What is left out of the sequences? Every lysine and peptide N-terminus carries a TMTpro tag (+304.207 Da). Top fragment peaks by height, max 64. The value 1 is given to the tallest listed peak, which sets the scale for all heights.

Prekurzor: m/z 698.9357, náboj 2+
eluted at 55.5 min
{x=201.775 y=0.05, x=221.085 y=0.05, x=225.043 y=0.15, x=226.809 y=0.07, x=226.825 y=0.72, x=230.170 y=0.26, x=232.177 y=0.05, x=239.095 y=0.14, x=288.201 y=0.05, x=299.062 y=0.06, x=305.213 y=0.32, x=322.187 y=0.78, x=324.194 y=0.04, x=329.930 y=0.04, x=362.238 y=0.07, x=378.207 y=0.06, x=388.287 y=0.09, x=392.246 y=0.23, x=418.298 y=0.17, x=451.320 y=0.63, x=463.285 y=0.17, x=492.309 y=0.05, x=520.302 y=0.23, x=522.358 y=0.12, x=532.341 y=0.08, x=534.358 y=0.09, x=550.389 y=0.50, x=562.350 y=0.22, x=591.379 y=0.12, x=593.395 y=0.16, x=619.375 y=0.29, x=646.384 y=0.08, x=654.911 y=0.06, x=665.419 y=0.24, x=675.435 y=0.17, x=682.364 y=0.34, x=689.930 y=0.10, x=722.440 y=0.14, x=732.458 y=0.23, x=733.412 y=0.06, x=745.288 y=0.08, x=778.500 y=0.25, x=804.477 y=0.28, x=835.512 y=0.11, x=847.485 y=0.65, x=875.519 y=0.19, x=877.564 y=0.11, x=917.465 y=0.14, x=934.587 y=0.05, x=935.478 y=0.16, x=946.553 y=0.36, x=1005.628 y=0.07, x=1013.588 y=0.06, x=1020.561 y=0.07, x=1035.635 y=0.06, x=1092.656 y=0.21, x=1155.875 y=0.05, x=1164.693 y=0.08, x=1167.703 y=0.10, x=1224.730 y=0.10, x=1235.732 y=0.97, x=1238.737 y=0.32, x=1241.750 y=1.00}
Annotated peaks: y1 +K 451.32, y2 +A 522.36, y3 +A 593.40, y4 +E 722.44, y5 +L 835.51, y6 +V 934.59, y7 +T 1035.64, b1 +G 362.24, b2 +T 463.29, b3 +V 562.35, b4 +L 675.44, b5 +E 804.48, b6 +A 875.52, b7 +A 946.55, a3 534.36, p-H2O++ 689.93, tag ion 305.21
Best hit: GTVLEAAK
Confidence in the match: confident, 99%
PTMs: only the fixed ones
Intensity explained: 25%
Bonds covered: 7 of 7
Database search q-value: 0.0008
Species: Bdellovibrio bacteriovorus
Precursor neutral mass: 1395.857 Da

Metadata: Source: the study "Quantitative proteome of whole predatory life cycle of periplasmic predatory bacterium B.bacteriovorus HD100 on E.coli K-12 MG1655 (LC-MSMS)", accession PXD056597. This sample is of Bdellovibrio bacteriovorus HD100 origin. Conditions of this sample: strain: HD100 and K-12 MG1655; material: cell pellet; genotype: wild type; medium: Ca/HEPES buffer. The digestion used trypsin. The mass spectrometer used for acquisition was Orbitrap Fusion Lumos.